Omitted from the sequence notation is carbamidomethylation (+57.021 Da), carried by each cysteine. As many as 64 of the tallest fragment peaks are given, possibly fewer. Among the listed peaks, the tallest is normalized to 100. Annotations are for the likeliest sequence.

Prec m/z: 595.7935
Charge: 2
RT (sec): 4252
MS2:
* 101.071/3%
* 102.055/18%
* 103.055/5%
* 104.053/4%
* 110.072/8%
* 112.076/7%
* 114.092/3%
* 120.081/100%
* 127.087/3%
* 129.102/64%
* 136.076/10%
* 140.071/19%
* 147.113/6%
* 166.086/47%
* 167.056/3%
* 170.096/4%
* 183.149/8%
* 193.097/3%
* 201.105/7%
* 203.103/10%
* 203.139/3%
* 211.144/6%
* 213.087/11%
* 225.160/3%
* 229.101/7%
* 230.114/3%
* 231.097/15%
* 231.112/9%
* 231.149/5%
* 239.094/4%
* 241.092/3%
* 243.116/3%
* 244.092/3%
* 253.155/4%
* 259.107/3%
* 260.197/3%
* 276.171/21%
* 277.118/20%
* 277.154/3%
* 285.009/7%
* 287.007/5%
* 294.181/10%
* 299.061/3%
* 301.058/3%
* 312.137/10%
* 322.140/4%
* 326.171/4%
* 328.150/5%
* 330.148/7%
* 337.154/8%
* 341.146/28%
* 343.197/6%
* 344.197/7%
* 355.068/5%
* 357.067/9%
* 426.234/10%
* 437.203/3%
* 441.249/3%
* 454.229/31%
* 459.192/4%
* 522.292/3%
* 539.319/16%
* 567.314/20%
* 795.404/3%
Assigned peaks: 120.081 = immonium F, 166.086 = y1, 454.229 = b4, 341.146 = int PDQ, 277.118 = y2-H2O, 567.314 = b5, 102.055 = immonium E, 539.319 = a5, 312.137 = int PMT-H2O, 426.234 = a4, 183.149 = a2, 330.148 = int PMT, 211.144 = b2, 326.171 = b3, 104.053 = immonium M, 459.192 = int PMTE, 101.071 = immonium Q, 437.203 = b4-NH3, 795.404 = b7
Proposed peptide: LPDQLPMTEF (confidence 99%)
Formula: C54H83N11O17S | Share of listed intensity explained: 50% | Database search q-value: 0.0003 | Protein match: Clusterin (CLU, Q29482) | Residues: 265-274 | Protein's organism: Equus caballus | Precursor neutral mass: 1189.572 Da | Residues the ladder does not order: L1-P2, P6-M7, T8-E9

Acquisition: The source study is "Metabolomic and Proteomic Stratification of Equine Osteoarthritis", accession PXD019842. Sampled organism(s): Equus caballus. The sample: material: synovial fluid; extract: ProteoMiner depleted. Digest: trypsin. Instrument used: Q Exactive.